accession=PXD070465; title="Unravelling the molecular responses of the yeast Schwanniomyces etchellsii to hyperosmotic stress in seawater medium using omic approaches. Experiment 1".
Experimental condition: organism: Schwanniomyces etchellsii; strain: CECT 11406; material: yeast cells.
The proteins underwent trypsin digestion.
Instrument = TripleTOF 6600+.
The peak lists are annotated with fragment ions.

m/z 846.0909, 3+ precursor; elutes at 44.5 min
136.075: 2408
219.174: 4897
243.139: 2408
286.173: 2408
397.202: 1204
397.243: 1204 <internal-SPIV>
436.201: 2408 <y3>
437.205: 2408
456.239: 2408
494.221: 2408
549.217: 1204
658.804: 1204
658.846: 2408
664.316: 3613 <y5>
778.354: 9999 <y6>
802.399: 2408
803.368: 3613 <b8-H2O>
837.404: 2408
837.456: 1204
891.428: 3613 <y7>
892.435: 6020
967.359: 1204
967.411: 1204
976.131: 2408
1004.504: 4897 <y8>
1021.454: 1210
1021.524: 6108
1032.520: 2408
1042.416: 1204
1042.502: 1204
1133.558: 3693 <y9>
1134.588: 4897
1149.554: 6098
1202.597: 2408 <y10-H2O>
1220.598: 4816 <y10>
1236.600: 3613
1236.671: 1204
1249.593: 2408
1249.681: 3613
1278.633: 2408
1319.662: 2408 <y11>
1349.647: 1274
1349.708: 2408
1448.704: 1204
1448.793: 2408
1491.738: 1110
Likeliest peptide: SVSFEEAASPIVVSELINDITC[+57.0215]R (0.90)
Elemental formula: C109H178N28O39S
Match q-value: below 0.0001